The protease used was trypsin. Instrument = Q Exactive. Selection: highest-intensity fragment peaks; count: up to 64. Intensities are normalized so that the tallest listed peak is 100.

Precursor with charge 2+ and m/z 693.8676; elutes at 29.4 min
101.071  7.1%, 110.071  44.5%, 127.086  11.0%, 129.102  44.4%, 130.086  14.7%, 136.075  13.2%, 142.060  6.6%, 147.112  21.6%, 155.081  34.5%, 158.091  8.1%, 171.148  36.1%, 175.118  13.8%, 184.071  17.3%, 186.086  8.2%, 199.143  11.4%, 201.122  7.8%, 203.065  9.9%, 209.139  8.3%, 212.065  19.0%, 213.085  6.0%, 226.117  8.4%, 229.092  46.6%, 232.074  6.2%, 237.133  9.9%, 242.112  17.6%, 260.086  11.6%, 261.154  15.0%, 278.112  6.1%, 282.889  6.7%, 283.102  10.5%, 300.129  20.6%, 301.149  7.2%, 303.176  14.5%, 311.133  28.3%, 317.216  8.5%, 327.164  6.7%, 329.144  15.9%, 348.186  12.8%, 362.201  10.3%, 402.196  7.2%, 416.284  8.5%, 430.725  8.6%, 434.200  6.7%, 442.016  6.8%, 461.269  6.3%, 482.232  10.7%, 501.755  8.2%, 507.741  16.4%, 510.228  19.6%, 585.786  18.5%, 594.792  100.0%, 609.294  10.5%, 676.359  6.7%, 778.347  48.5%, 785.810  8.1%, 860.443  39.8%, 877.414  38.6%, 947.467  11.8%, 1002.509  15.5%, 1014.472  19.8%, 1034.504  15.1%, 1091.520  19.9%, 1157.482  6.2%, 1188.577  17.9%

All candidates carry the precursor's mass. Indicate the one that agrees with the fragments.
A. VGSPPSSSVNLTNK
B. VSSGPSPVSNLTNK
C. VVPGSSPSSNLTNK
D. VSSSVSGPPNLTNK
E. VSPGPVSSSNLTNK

C, sequence VVPGSSPSSNLTNK. Matched b and y fragment ions: 3 for A, 4 for B, 12 for C, 3 for D and 4 for E.

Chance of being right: 99%
Peaks accounted for: 594.792 [y12 2+] | 129.102 [y1-H2O] | 860.443 [y8] | 171.148 [a2] | 147.112 [y1] | 1091.520 [y11] | 585.786 [y12-H2O 2+] | 1188.577 [y12] | 242.112 [int(PGS)] | 329.144 [int(PGSS)] | 1034.504 [y10] | 261.154 [y2] | 130.086 [y1-NH3] | 947.467 [y9] | 199.143 [b2] | 362.201 [y3] | 430.725 [y8 2+] | 402.196 [int(SSNL)] | 676.359 [y6]